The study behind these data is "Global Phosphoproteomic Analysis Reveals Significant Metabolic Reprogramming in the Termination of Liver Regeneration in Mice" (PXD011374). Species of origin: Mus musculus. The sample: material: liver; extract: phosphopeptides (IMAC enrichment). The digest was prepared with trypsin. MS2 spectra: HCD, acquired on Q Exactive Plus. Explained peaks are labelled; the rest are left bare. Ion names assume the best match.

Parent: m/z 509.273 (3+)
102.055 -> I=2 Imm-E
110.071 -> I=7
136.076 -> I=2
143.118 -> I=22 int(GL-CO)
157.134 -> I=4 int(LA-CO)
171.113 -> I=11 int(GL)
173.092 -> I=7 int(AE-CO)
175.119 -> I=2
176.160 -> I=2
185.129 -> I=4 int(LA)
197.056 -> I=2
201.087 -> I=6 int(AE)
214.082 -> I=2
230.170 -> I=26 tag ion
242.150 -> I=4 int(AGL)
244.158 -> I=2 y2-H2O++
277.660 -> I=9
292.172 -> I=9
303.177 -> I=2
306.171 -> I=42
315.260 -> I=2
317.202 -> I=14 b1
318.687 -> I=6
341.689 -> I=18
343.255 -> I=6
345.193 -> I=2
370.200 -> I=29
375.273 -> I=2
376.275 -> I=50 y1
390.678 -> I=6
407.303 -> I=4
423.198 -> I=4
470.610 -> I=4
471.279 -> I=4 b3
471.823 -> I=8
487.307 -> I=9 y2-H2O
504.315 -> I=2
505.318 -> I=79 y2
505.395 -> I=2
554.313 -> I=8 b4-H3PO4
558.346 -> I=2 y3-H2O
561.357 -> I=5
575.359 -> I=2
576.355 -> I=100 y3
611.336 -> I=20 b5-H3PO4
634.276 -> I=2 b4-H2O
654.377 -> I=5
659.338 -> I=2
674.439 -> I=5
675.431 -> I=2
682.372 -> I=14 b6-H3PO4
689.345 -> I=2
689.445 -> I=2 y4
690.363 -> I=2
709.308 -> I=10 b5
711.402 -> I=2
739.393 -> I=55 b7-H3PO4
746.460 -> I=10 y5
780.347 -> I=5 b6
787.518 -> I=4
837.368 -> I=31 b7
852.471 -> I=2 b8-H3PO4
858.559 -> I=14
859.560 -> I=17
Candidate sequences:
- (+229.16)-SPGT(+79.97)GAGLAEK(+229.16) (95%)
Modified residues: a TMT 6/10/11-plex tag on the N-terminus, phosphorylation on T4 and a TMT 6/10/11-plex tag on K11 | Monoisotopic mass: 1524.7955 Da | Explained intensity: 68% | Protein: Gap junction beta-1 protein (Gjb1, P28230) | Observed mass: 1524.797 Da